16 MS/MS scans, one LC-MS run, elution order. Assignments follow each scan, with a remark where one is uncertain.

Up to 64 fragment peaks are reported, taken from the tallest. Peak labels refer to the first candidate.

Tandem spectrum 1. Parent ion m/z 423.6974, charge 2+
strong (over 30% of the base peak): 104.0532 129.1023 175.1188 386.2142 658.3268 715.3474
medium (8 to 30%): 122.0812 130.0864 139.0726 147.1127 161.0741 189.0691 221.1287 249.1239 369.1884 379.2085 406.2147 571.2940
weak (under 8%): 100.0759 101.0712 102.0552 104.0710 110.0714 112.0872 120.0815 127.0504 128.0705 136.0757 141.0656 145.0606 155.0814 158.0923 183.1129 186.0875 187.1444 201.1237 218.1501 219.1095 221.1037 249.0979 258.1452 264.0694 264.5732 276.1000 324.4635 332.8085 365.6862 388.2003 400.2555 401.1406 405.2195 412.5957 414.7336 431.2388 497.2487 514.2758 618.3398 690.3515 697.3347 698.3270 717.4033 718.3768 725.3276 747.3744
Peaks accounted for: 101.0712 imm(Q) | 104.0532 imm(M) | 112.0872 imm(R-NH3) | 127.0504 int GS-H2O | 145.0606 int GS | 158.0923 y1-NH3 | 161.0741 a2 | 175.1188 y1 | 186.0875 int GQ | 189.0691 b2 | 249.1239 y4-NH3^2 | 276.1000 b3 | 369.1884 y3-NH3 | 386.2142 y3 | 497.2487 y4-NH3 | 514.2758 y4 | 571.2940 y5 | 658.3268 y6 | 697.3347 y7-H2O | 698.3270 y7-NH3 | 715.3474 y7
Best match: MGSGQPNR
Confidence: very high
Alternatives: -
PTMs: none
Matched intensity: 61%
Stretches of unproven order: P6-N7

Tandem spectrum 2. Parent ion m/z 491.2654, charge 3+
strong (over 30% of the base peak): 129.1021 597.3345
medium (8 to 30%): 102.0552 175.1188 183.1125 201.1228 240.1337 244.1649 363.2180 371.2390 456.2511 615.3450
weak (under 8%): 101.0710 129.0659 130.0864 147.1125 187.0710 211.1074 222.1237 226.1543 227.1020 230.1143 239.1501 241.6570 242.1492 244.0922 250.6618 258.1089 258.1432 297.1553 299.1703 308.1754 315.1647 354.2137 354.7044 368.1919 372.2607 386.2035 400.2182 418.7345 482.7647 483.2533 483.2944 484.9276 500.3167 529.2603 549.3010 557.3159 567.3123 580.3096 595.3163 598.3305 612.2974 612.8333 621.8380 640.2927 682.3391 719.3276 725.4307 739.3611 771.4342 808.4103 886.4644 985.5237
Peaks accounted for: 101.0710 imm(Q) | 102.0552 a1 | 129.1021 y1-H2O | 130.0864 y1-NH3 | 147.1125 y1 | 201.1228 a2 | 211.1074 b2-H2O | 226.1543 y2-H2O | 240.1337 int EK-H2O | 242.1492 y4-NH3^2 | 244.0922 int DQ | 244.1649 y2 | 250.6618 y4^2 | 258.1432 int EK | 299.1703 y5-H2O^2 | 308.1754 y5^2 | 354.2137 int QKP | 372.2607 y3 | 400.2182 int KVDG | 483.2944 y4-NH3 | 484.9276 precursor-H2O^3 | 500.3167 y4 | 557.3159 y10^2 | 567.3123 b5-H2O | 597.3345 y5-H2O | 612.8333 y11-H2O^2 | 615.3450 y5 | 621.8380 y11^2 | 682.3391 b6-H2O | 739.3611 b7-H2O | 771.4342 y7 | 886.4644 y8 | 985.5237 y9
Best match: EVEKVDGVDQKPK at M+1
Confidence: very high
Alternatives: -
PTMs: none
Matched intensity: 73%
Stretches of unproven order: E1-V2, G7-V8

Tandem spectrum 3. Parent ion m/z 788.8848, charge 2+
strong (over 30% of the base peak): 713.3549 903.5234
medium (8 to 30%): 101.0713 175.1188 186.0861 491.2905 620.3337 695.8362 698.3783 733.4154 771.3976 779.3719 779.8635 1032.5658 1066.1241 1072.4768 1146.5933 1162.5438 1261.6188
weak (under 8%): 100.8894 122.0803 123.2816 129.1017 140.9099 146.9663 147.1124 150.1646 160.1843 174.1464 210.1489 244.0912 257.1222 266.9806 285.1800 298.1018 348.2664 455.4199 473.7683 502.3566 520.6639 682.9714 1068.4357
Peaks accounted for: 175.1188 y1 | 186.0861 b2 | 244.0912 int NE | 298.1018 b3-NH3 | 491.2905 y4 | 620.3337 y5 | 695.8362 y12^2 | 733.4154 y6 | 779.3719 precursor-H2O^2 | 779.8635 precursor-NH3^2 | 903.5234 y8 | 1032.5658 y9 | 1068.4357 b10-NH3 | 1146.5933 y10 | 1261.6188 y11
Best match: ANEDNEGLLETSKR at M+1
Confidence: very high
Alternatives: -
PTMs: none
Matched intensity: 41%
Stretches of unproven order: A1-N2, G7-L8, T11-K13

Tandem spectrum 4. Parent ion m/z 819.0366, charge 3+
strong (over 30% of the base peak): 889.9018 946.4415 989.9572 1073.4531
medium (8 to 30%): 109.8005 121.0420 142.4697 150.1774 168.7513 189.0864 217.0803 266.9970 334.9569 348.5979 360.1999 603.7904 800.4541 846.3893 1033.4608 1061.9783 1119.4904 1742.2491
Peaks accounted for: 189.0864 a2 | 217.0803 b2 | 846.3893 y14^2 | 889.9018 y15^2 | 946.4415 y16^2 | 989.9572 y17^2 | 1033.4608 y18^2 | 1061.9783 y19^2 | 1119.4904 y20^2
Best match: SEDGSSISQQTETERPVSNSC(+57.02)R at M+1
Confidence: high
Alternatives: -
PTMs: carbamidomethylation on C21
Matched intensity: 62%
Stretches of unproven order: S1-E2, Q9-R22

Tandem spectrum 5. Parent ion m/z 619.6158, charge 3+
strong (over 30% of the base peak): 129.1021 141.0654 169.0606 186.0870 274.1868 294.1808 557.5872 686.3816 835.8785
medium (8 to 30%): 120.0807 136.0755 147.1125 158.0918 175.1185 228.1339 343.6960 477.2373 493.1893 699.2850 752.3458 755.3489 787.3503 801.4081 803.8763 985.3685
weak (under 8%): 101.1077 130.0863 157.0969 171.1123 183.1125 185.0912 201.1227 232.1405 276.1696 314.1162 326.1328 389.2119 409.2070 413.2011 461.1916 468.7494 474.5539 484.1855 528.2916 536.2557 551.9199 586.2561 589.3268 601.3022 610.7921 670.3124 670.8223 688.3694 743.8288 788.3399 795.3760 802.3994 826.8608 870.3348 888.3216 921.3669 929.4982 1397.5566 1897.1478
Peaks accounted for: 101.1077 imm(K) | 136.0755 imm(Y) | 157.0969 int PS-CO | 158.0918 a2 | 169.0606 b2-NH3 | 175.1185 y1 | 183.1125 int SL-H2O | 185.0912 int PS | 186.0870 b2 | 201.1227 int SL | 274.1868 y2 | 343.6960 y6^2 | 389.2119 y3 | 413.2011 int DPSL | 557.5872 y14^3 | 589.3268 y5 | 670.3124 y11^2 | 686.3816 y6 | 743.8288 y12^2 | 755.3489 y13-CH4SO^2 | 787.3503 y13^2 | 801.4081 y7 | 803.8763 y14-CH4SO^2 | 835.8785 y14^2 | 929.4982 y8
Best match: ANPSM(+15.99)C(+57.02)SYKDPSLDVR at M+1
Confidence: very high
Alternatives: -
PTMs: oxidation on M5 and carbamidomethylation on C6
Matched intensity: 56%
Stretches of unproven order: A1-N2, C6-Y8, S12-L13

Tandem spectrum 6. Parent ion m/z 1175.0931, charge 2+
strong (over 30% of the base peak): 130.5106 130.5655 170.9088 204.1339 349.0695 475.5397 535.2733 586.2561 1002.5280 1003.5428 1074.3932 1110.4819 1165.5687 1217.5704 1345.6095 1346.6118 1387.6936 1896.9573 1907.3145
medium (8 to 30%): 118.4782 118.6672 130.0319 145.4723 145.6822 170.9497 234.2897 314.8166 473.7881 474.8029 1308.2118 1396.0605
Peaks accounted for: 204.1339 y2 | 535.2733 y5 | 586.2561 b5 | 1002.5280 y10 | 1165.5687 precursor-NH3^2 | 1217.5704 b12 | 1345.6095 b13 | 1346.6118 b13 isotope | 1896.9573 b19-NH3
Best match: RANEDSATSSVVQPTAVVTTEGK at M+2
Confidence: low
Alternatives: -

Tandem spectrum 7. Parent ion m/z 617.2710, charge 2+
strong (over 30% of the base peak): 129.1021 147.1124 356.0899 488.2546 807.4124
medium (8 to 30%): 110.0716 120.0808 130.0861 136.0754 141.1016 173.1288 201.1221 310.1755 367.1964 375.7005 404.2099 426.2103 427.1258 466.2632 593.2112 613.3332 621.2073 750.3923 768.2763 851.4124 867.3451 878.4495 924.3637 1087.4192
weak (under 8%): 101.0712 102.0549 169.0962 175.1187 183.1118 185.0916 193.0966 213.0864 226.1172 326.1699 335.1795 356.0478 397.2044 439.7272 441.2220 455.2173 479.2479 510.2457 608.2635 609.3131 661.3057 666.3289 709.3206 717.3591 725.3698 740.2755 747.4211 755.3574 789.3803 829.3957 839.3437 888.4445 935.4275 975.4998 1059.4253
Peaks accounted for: 110.0716 imm(H) | 120.0808 imm(F) | 129.1021 y1-H2O | 130.0861 y1-NH3 | 136.0754 imm(Y) | 141.1016 int PA-CO | 147.1124 y1 | 169.0962 int PA | 185.0916 int DP-CO | 213.0864 int DP | 226.1172 int PAG | 310.1755 y2 | 356.0899 b3 | 367.1964 y3 | 375.7005 y6^2 | 404.2099 y7^2 | 427.1258 b4 | 439.7272 y8^2 | 441.2220 int GHFV | 466.2632 y4 | 488.2546 y9^2 | 510.2457 int PAGHF | 593.2112 a6 | 608.2635 precursor-H2O^2 | 609.3131 int PAGHFV | 613.3332 y5 | 621.2073 b6 | 740.2755 a7 | 750.3923 y6 | 768.2763 b7 | 807.4124 y7 | 839.3437 a8 | 867.3451 b8 | 878.4495 y8 | 924.3637 b9 | 975.4998 y9 | 1059.4253 a10 | 1087.4192 b10
Best match: C(+39.99)DPAGHFVGYK
Confidence: moderate
Alternatives: -

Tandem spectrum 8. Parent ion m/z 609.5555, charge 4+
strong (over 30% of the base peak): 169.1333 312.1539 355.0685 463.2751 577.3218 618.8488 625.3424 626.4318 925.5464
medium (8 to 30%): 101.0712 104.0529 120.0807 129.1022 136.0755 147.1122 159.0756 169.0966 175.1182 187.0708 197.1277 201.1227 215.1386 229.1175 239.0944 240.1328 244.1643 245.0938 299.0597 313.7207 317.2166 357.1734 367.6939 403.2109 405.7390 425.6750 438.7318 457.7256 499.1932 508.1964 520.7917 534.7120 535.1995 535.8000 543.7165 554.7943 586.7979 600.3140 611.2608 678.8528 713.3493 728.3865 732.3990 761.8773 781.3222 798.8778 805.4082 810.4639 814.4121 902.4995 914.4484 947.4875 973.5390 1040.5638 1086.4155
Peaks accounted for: 101.0712 imm(Q) | 104.0529 imm(M) | 129.1022 y1-H2O | 147.1122 y1 | 312.1539 int PVD | 313.7207 y5^2 | 405.7390 y7-H2O^2 | 425.6750 b8-H2O^2 | 463.2751 y8^2 | 499.1932 b9-H2O^2 | 508.1964 b9^2 | 520.7917 y9^2 | 534.7120 b10-H2O^2 | 535.1995 b10-NH3^2 | 543.7165 b10^2 | 611.2608 int PVDPSD | 618.8488 y11^2 | 626.4318 y5 | 781.3222 b7 | 925.5464 y8 | 1040.5638 y9 | 1086.4155 b10
Best match: N(+0.98)GQHQSQSM(+15.99)AIPVDPSDPLLRK
Confidence: moderate
Alternatives: -

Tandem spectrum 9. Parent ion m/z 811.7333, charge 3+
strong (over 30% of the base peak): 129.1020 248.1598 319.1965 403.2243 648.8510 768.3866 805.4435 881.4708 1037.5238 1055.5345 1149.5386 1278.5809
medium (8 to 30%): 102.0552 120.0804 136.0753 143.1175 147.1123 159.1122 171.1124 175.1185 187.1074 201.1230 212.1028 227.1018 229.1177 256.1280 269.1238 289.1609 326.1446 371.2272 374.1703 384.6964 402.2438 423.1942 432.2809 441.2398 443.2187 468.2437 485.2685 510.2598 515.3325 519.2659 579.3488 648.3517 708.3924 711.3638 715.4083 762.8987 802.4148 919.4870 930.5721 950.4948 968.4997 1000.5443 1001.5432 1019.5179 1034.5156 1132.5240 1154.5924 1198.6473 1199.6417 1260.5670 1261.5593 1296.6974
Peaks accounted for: 102.0552 imm(E) | 120.0804 imm(F) | 129.1020 y1-H2O | 143.1175 int GL-CO | 147.1123 y1 | 159.1122 int SV-CO | 171.1124 int GL | 187.1074 int SV | 201.1230 int LS | 212.1028 int NP | 227.1018 int PE | 229.1177 int VE | 248.1598 y2 | 319.1965 y3 | 371.2272 b3 | 374.1703 int PEF | 384.6964 b7^2 | 403.2243 y7^2 | 432.2809 y4 | 441.2398 b8^2 | 468.2437 b4-NH3 | 485.2685 b4 | 519.2659 b10-H2O^2 | 579.3488 y5 | 708.3924 y6 | 711.3638 b6 | 768.3866 b7 | 805.4435 y7 | 881.4708 b8 | 919.4870 y8 | 950.4948 b9-H2O | 968.4997 b9 | 1034.5156 y9 | 1037.5238 b10-H2O | 1055.5345 b10 | 1149.5386 y10 | 1154.5924 b11 | 1260.5670 y11-H2O | 1261.5593 y11-NH3 | 1278.5809 y11
Best match: KLENPEGLSSVEDDNPEFLATK at M+1
Confidence: very high
Alternatives: -
PTMs: none
Matched intensity: 70%
Stretches of unproven order: K1-E3, P5-E6

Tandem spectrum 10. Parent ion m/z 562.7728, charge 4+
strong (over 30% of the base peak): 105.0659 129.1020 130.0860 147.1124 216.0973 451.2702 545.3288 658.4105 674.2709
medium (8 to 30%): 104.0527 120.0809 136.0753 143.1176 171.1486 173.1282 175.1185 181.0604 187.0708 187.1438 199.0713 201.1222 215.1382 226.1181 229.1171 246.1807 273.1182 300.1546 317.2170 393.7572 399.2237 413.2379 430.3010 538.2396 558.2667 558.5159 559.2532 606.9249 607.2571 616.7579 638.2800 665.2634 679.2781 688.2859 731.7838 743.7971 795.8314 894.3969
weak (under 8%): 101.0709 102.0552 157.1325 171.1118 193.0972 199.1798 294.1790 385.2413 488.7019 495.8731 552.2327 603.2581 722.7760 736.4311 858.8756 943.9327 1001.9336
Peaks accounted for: 101.0709 imm(Q) | 129.1020 y1-H2O | 130.0860 y1-NH3 | 136.0753 imm(Y) | 143.1176 int AV-CO | 147.1124 y1 | 171.1118 int AV | 173.1282 int SL-CO | 199.0713 b2-NH3 | 201.1222 int SL | 216.0973 b2 | 229.1171 int LD | 246.1807 y2 | 273.1182 b3 | 300.1546 int DLA | 317.2170 y3 | 385.2413 y7-NH3^2 | 393.7572 y7^2 | 399.2237 int DLAV | 413.2379 int LDLA | 430.3010 y4 | 451.2702 y8^2 | 545.3288 y5 | 558.2667 precursor-H2O^4 | 558.5159 precursor-NH3^4 | 658.4105 y6 | 795.8314 b15^2
Best match: SQGYSVGSSLVEDDKLDLAVK, carrying a calcium ion in place of two protons (+37.947 Da) at an undetermined site
Confidence: high
Alternatives: -

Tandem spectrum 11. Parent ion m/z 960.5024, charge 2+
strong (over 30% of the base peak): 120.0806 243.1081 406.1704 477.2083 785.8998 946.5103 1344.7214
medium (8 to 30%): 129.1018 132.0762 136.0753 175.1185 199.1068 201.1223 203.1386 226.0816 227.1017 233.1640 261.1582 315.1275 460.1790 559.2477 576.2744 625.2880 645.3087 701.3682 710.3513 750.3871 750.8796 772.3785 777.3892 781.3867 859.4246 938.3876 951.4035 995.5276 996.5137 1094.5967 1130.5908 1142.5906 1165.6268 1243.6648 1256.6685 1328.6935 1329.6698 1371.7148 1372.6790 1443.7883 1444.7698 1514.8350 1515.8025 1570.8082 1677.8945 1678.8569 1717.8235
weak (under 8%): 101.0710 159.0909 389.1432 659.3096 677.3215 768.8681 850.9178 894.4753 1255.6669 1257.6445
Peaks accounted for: 101.0710 imm(Q) | 120.0806 imm(F) | 136.0753 imm(Y) | 201.1223 int VT | 203.1386 y2 | 226.0816 b2-NH3 | 233.1640 int FI-CO | 243.1081 b2 | 261.1582 int FI | 315.1275 int DQA | 389.1432 b3-NH3 | 406.1704 b3 | 460.1790 b4-NH3 | 477.2083 b4 | 559.2477 b5-NH3 | 576.2744 b5 | 625.2880 int PNVDQA | 659.3096 b6-H2O | 677.3215 b6 | 750.3871 b13^2 | 777.3892 b14-NH3^2 | 785.8998 b14^2 | 850.9178 b15-NH3^2 | 859.4246 b15^2 | 894.4753 y16-H2O^2 | 946.5103 b8 | 1130.5908 y10 | 1243.6648 y11 | 1256.6685 b11 | 1344.7214 y12 | 1371.7148 b12 | 1443.7883 y13 | 1514.8350 y14 | 1570.8082 b14 | 1677.8945 y15
Best match: NQYAVTIRPNVDQAFIA
Confidence: very high
Alternatives: -
PTMs: none
Matched intensity: 69%
Stretches of unproven order: N1-Q2, P9-V11, I16-A17

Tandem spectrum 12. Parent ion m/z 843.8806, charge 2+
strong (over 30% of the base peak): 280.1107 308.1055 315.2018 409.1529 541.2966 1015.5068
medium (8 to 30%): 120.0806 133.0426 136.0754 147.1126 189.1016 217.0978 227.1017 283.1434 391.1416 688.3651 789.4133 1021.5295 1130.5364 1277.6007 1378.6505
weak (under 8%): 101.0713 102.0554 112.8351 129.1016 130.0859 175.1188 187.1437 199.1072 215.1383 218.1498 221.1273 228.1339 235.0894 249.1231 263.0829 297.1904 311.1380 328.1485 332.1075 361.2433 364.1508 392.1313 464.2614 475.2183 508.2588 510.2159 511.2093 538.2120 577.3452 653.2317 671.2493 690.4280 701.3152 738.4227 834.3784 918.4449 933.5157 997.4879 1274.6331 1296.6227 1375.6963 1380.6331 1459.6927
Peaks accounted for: 102.0554 imm(E) | 120.0806 imm(F) | 129.1016 y1-H2O | 130.0859 y1-NH3 | 133.0426 a1 | 147.1126 y1 | 199.1072 int PE-CO | 218.1498 y2 | 221.1273 int FT-CO | 227.1017 int PE | 249.1231 int FT | 280.1107 a2 | 297.1904 y3-H2O | 308.1055 b2 | 315.2018 y3 | 328.1485 int PET | 364.1508 int TFD | 391.1416 b3-H2O | 409.1529 b3 | 475.2183 int PETF | 508.2588 y9^2 | 538.2120 b4-H2O | 541.2966 y5 | 653.2317 b5-H2O | 671.2493 b5 | 688.3651 y6 | 701.3152 int PETFPE | 789.4133 y7 | 834.3784 precursor-H2O^2 | 997.4879 y9-H2O | 1015.5068 y9 | 1130.5364 y10 | 1277.6007 y11 | 1378.6505 y12
Best match: C(+57.02)FTFDPETFPEPAK at M+1
Confidence: very high
Alternatives: -
PTMs: carbamidomethylation on C1
Matched intensity: 79%
Stretches of unproven order: C1-F2, P6-E7, P10-E11

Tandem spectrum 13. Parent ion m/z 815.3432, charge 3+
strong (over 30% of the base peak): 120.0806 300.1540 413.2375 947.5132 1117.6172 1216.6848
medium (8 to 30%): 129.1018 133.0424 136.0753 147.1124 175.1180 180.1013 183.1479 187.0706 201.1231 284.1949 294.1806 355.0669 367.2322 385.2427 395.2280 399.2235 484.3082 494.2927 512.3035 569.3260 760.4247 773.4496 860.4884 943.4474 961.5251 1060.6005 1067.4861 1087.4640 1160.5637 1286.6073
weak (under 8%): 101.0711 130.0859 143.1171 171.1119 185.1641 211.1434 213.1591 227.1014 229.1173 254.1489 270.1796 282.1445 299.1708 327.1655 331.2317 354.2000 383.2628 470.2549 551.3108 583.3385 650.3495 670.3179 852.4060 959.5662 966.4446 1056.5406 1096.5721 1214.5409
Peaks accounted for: 120.0806 imm(F) | 129.1018 y1-H2O | 130.0859 y1-NH3 | 133.0424 imm(C(cam)) | 147.1124 y1 | 294.1806 y2 | 650.3495 y6 | 852.4060 y8 | 966.4446 y9 | 1067.4861 y10
Best match: LM(+15.99)DFNN(+0.98)GNFC(+57.02)FTNSDGDAIFK
Confidence: low
Alternatives: LM(+15.99)DFNNGN(+0.98)FC(+57.02)FTNSDGDAIFK [very low]; LM(+15.99)DFN(+0.98)NGNFC(+57.02)FTNSDGDAIFK [very low]

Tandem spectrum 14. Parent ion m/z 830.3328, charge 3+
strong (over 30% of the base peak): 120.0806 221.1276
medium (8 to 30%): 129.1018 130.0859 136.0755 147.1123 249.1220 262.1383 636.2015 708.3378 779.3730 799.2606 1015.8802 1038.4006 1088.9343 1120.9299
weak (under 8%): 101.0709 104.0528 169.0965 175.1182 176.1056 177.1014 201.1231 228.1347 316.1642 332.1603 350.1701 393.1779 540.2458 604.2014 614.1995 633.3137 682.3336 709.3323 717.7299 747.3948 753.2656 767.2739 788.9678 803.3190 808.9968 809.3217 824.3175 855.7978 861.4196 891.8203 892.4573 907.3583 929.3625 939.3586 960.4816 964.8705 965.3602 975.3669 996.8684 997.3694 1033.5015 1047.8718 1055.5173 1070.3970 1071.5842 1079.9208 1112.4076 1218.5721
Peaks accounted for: 104.0528 imm(M) | 120.0806 imm(F) | 129.1018 y1-H2O | 130.0859 y1-NH3 | 136.0755 imm(Y) | 147.1123 y1 | 169.0965 int AP | 221.1276 a2 | 249.1220 b2 | 262.1383 y2 | 316.1642 int PAF | 332.1603 b3-H2O | 350.1701 b3 | 393.1779 y3 | 540.2458 y4 | 708.3378 y6 | 779.3730 y7 | 808.9968 precursor-CH4SO^3 | 824.3175 precursor-H2O^3 | 892.4573 y8 | 907.3583 y15-CH4SO^2 | 939.3586 y15^2 | 964.8705 y16-CH4SO^2 | 996.8684 y16^2 | 997.3694 y16^2 isotope | 1038.4006 y17-CH4SO^2 | 1055.5173 y9 | 1070.3970 y17^2 | 1088.9343 y18-CH4SO^2 | 1112.4076 y18-NH3^2 | 1120.9299 y18^2 | 1218.5721 y10
Best match: TFTFDNM(+15.99)MNDYYIAPAFMDK, carrying a calcium ion in place of two protons (+37.947 Da) at an undetermined site
Confidence: low
Alternatives: TFTFDNMM(+15.99)NDYYIAPAFMDK with a calcium ion in place of two protons (+37.947 Da) (unlocalised) [very low]
The doubt is over which residue is modified.

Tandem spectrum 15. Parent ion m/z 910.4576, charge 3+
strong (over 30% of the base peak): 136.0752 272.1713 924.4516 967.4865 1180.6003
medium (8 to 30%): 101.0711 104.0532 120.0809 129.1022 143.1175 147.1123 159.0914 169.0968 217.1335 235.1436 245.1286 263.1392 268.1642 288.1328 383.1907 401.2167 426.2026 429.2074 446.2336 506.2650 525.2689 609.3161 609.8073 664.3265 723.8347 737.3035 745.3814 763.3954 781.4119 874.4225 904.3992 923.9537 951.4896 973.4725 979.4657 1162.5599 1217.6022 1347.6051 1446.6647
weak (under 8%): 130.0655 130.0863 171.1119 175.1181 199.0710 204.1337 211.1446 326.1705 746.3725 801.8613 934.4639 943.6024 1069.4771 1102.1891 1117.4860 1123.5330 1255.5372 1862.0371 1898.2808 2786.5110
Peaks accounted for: 101.0711 imm(Q) | 104.0532 imm(M) | 120.0809 imm(F) | 129.1022 y1-H2O | 130.0863 y1-NH3 | 136.0752 imm(Y) | 147.1123 y1 | 159.0914 imm(W) | 169.0968 int AP | 235.1436 a2 | 245.1286 b2-H2O | 263.1392 b2 | 426.2026 b3 | 506.2650 y4 | 525.2689 b4 | 664.3265 y6 | 745.3814 y7-H2O | 746.3725 y7-NH3 | 763.3954 y7 | 934.4639 b8-NH3 | 951.4896 b8 | 967.4865 y9 | 1180.6003 y12 | 1217.6022 b11-NH3
Best match: VYYVLNQAPADWQGGVGFVSADMIK at M+1
Confidence: high
Alternatives: -
PTMs: none
Matched intensity: 47%
Stretches of unproven order: V1-Y2, L5-A8, P9-Q13, G14-V16, G17-F18, S20-A21, D22-I24

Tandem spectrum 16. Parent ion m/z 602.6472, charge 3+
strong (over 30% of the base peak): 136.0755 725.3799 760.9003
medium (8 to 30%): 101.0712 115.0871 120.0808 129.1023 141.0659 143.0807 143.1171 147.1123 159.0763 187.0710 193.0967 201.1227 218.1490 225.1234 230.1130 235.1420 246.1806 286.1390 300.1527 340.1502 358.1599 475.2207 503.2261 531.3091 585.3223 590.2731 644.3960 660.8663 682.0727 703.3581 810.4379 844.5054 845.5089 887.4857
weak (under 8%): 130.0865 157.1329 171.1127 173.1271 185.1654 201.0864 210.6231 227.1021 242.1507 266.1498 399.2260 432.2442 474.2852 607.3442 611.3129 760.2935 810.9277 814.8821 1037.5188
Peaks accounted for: none made
Best match: no reliable match

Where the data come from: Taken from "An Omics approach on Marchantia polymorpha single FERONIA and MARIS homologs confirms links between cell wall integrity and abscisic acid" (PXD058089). Origin (species): Marchantia polymorpha. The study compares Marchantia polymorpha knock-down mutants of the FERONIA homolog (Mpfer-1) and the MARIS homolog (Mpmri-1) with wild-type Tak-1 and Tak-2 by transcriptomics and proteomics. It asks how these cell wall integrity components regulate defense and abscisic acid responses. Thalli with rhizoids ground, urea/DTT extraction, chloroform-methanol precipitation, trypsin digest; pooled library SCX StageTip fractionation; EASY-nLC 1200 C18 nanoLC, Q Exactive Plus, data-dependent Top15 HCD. Sample details: run type: fraction series; material: thallus with rhizoids; pooled conditions: Tak-1, Tak-2, Mpfer-1, Mpmri-1; extract: strong cation exchange fractionation; fraction: SCX fraction 6. Digested with trypsin. Instrument used: Q Exactive Plus. Fragmentation used: HCD.